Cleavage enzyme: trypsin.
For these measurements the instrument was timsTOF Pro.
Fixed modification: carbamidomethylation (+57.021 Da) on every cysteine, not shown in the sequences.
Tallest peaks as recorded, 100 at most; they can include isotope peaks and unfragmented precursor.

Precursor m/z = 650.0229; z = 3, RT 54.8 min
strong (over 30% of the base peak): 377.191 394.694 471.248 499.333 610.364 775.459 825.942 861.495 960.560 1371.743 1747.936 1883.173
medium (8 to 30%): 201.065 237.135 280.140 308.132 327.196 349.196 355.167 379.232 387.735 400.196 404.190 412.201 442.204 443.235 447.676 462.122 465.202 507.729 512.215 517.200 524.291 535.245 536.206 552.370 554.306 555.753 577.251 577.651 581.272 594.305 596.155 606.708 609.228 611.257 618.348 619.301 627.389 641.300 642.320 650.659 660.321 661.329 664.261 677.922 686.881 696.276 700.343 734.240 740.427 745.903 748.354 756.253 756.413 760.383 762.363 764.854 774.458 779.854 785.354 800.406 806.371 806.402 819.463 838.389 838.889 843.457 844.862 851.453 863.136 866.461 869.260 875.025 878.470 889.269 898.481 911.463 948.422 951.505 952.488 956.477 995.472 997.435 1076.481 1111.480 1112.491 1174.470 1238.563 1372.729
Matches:
- SLPAAHPWQVSFQVRPK	99%
Modified residues: none | Formula: C91H138N26O22 | Mass error: -0.5 ppm | Precursor neutral mass: 1947.047 Da | Order not shown by the fragments: S1-L2, A4-H6, P7-Q9, V14-K17
Matched peaks: y4 = 499.33; y5 +Q = 627.39; y6 +F = 774.46; y6 2+ = 387.74; y7 +S = 861.50; y8 +V = 960.56; y11 +PWQ = 1371.74; y14 2+ +AAH = 825.94; y15 +P = 1747.94; b12 2+ = 661.33; y5-NH3 = 610.36; y12-H2O 2+ = 745.90; int(AAH) = 280.14; int(PAAH) = 377.19; int(PAAHPW) = 660.32